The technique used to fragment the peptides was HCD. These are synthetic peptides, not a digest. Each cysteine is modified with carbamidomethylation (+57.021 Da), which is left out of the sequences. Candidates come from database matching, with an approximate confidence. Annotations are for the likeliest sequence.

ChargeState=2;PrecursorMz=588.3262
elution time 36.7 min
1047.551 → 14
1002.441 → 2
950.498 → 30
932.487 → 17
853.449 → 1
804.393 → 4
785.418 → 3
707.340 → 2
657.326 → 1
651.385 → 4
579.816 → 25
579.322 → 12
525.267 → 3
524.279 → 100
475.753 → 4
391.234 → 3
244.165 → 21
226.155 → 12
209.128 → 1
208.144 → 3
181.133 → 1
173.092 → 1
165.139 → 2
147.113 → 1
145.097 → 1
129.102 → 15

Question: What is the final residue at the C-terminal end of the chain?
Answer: K, that is, lysine.

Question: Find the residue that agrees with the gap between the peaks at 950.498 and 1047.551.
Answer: The gap is 97.053, which matches proline (P), residue mass 97.053.

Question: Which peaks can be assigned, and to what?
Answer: 129.10 y1-H2O, 147.11 y1, 208.14 b2-H2O, 209.13 b2-NH3, 226.16 b2, 244.17 y2, 391.23 y3, 475.75 y8++, 524.28 y9++, 525.27 b5, 579.32 prec-H2O++, 579.82 prec-NH3++, 651.39 y5, 657.33 internal PPSDFL, 707.34 internal PSDFLF, 785.42 b7, 853.45 y7, 932.49 b8, 950.50 y8, 1047.55 y9

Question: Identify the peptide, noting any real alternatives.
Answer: {"KPPSDFLFPK": "99%"}